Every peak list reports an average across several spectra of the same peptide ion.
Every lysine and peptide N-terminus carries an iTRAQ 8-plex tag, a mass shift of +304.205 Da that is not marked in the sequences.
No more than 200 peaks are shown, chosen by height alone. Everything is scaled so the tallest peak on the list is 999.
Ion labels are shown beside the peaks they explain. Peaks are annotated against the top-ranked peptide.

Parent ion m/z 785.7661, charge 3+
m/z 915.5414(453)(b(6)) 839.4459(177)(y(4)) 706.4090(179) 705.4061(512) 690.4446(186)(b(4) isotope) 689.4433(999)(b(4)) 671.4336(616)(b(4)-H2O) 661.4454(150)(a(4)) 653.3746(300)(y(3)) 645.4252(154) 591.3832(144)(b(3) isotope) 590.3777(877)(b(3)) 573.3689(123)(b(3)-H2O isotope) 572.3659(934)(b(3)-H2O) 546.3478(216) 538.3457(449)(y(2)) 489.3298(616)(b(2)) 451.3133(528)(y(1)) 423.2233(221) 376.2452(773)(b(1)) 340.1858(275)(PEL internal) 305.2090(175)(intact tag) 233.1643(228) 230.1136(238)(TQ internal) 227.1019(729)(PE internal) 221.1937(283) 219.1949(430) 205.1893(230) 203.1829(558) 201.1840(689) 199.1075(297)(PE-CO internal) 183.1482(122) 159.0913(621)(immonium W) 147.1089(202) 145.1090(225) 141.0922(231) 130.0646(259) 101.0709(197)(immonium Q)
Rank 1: ALTVPELTQQMWDSK (0.99)
Chemical formula: C91[13C]14H171N25[15N]2O31S
Explained intensity: 68%
From protein: Tubulin beta-6 chain (TUBB6, P29514)
Location: 283-297
Organism: Arabidopsis thaliana
Residues the ladder does not order: P5-E6, L7-M11

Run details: The sample was taken from Arabidopsis thaliana. Dissociation method: HCD.